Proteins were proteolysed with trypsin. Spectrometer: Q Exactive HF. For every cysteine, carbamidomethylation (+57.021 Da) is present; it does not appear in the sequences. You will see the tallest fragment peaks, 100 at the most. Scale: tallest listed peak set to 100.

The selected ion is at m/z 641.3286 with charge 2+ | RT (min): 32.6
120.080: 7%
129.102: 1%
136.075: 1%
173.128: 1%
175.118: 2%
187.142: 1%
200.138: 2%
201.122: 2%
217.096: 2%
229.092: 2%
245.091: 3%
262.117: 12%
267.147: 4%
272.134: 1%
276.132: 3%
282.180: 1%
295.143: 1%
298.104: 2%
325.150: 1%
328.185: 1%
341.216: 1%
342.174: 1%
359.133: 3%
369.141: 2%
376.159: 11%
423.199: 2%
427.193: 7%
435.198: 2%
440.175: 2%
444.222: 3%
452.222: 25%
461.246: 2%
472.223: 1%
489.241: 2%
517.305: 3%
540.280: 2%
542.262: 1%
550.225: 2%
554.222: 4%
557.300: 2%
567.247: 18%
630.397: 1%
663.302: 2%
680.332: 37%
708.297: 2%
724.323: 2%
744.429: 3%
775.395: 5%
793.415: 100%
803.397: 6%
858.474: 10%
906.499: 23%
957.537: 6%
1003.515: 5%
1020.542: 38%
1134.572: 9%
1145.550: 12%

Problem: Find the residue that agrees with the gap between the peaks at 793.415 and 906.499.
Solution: Spacing 113.084 -> leucine or isoleucine (L/I), residue mass 113.084.

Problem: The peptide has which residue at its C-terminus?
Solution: R (arginine).

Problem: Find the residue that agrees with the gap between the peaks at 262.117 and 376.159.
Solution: For a gap of 114.042, the match is asparagine (N), with residue mass 114.043.

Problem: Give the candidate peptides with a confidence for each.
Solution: FNNILIDYNR
Probability: 0.99

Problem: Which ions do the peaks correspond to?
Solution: y1 +R (175.118); y3 +YN (452.222); y4 +D (567.247); y5 +I (680.332); y6 +L (793.415); y7 +I (906.499); y8 +N (1020.542); y9 +N (1134.572); b2 +FN (262.117); b3 +N (376.159); b4 +I (489.241); y2-NH3 (272.134); y3-NH3 (435.198); y4-NH3 (550.225); y5-NH3 (663.302); y8-NH3 (1003.515); b2-NH3 (245.091); b3-NH3 (359.133); a4 (461.246); internal NN (229.092); internal NIL (341.216); internal NNI (342.174); immonium F (120.080); immonium Y (136.075)